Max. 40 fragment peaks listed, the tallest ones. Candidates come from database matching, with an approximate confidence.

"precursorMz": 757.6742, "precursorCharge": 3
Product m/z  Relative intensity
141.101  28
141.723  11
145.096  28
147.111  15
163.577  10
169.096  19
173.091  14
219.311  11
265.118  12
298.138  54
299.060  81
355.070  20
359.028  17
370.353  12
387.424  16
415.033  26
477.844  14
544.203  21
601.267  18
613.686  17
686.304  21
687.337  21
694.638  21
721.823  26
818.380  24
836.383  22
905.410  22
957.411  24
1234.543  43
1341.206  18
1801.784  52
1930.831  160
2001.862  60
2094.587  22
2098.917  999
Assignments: 147.111 is y1, 687.337 is y7, 818.380 is y8, 905.410 is y9, 1234.543 is y12, 686.304 is y13++, 721.823 is y14++, 1801.784 is y17, 1930.831 is y18, 2001.862 is y19, 2098.917 is y20, 173.091 is b2, 601.267 is b6, 957.411 is y18-NH3++, 145.096 is a2, 141.101 is internal PA-CO, 169.096 is internal PA, 298.138 is internal PAE, 544.203 is internal PAEMD
Peptide: ATPAEMDLAHNSQSMHASSASK [99%]
Elemental formula: C91H147N29O35S2
Calculated monoisotopic mass: 2270.0056 Da
Precursor error: -2.1 ppm
Bond coverage: 12 of 21
Source protein: DNA polymerase eta (POLH, Q9Y253)
Location: 590-611
Measured neutral mass: 2270.001 Da

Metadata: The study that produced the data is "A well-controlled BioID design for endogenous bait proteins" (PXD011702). The biological material was derived from Homo sapiens. Sample details: strain: HCT116; material: cells; treatment: doxorubicin and biotin; dose: doxorubicin 1 µM; biotin 50 µM; time: 24 h; medium: McCoy's 5A with dialyzed FBS; extract: streptavidin enrichment of biotinylated proteins. Protease: trypsin. Acquisition instrument: Q Exactive. Charge deconvolution was applied to those fragments whose charge was readable.